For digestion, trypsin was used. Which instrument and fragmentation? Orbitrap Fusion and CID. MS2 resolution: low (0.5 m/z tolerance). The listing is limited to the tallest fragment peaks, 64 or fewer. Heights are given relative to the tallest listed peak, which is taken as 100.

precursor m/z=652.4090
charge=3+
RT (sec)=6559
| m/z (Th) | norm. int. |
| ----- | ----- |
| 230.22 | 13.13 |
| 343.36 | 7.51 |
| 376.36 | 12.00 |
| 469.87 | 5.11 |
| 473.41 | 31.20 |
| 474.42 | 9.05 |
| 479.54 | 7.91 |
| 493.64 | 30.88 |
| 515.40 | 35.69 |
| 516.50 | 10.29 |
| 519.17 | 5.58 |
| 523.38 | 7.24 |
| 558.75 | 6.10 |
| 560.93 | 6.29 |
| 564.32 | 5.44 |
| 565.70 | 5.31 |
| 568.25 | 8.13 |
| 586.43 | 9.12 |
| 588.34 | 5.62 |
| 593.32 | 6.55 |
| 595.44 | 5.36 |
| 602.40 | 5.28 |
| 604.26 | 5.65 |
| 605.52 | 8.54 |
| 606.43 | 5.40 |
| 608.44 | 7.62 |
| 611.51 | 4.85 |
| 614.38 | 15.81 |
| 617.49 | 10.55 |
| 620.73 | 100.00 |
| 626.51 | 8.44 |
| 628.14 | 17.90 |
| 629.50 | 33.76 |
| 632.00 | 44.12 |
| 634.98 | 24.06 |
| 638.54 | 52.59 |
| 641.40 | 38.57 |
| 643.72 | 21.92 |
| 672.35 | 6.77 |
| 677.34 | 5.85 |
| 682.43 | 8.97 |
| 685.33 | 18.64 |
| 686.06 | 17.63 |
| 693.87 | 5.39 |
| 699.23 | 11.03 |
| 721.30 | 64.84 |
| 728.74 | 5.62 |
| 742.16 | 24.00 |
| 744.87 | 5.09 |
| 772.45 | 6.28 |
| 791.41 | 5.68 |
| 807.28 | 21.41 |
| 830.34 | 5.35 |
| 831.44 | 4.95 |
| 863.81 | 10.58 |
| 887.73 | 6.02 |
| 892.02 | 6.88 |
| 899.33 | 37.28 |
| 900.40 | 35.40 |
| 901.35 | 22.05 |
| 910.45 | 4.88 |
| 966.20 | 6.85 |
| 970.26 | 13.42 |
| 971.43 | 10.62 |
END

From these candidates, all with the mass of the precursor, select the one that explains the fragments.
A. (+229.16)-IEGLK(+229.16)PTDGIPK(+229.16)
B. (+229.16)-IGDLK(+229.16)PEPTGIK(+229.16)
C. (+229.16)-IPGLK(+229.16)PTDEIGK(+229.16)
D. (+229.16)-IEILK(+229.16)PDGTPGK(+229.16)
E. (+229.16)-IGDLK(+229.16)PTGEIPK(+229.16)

Choose E, (+229.16)-IGDLK(+229.16)PTGEIPK(+229.16). The counts of b and y ions that match are 8 for A, 10 for B, 4 for C, 7 for D and 14 for E.

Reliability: very strong
Peak labels:
- 376.36: y1
- 473.41: y2
- 586.43: y3
- 772.45: y5
- 721.30: y9²⁺
- 807.28: y11²⁺
- 343.36: b1
- 515.40: b3
- 493.64: b5²⁺
- 620.73: b8²⁺
- 685.33: b9²⁺
- 742.16: b10²⁺
- 474.42: y2 13C
- 516.50: b3 13C